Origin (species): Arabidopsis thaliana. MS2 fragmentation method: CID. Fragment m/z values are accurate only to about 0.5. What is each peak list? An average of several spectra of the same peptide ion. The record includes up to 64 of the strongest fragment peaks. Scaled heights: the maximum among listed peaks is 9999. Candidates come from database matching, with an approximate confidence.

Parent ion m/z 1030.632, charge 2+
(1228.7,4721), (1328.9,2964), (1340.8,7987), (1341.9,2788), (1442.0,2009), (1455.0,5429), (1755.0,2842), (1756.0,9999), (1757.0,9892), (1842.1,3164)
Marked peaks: b11 1340.8, b11 M+1 1341.9
Possible identities:
1. (itraq8)-GEELGPLAGVLIGVK(itraq8) (60%)
2. something unlisted (40%)